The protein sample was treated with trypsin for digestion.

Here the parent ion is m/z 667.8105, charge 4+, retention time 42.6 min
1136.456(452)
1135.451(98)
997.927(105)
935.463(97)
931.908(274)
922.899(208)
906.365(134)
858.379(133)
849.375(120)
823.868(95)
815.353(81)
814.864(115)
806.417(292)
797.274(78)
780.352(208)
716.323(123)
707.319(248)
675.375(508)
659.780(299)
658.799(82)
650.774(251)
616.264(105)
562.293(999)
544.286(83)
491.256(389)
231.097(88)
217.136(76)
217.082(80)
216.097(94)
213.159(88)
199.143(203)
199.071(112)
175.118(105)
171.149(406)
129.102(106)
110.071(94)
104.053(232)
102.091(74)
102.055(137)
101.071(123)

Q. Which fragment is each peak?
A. {"y1 +R": 175.118, "y4 +TNT": 491.256, "y5 +A": 562.293, "y6 +I": 675.375, "y7 +M": 806.417, "y8 +E": 935.463, "b11 2+": 616.264, "b12 2+ +S": 659.780, "b13 2+ +I": 716.323, "b14 2+ +Q": 780.352, "b15 2+ +S": 823.868, "b17 2+ +SE": 931.908, "y5-H2O": 544.286, "b12-H2O 2+": 650.774, "b13-H2O 2+": 707.319, "b15-H2O 2+": 814.864, "b15-NH3 2+": 815.353, "b16-H2O 2+": 858.379, "b17-H2O 2+": 922.899, "a2": 101.071, "int. SE-H2O": 199.071, "int. QS": 216.097, "int. SE": 217.082, "immonium E": 102.055, "immonium M": 104.053, "immonium H": 110.071}

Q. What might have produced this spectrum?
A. AGC(+57.02)HQDQPHTVSIQSSEMIATNTR
Estimated probability: 0.99
Could also be: none in contention

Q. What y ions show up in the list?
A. y1, y4, y5, y6, y7 and y8.

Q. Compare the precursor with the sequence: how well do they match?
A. Error in ppm: 0.0 (calculated m/z 667.8105).

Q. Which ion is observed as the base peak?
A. The ion y5 accounts for m/z 562.293: the last 5 residues (ATNTR), charge 1+.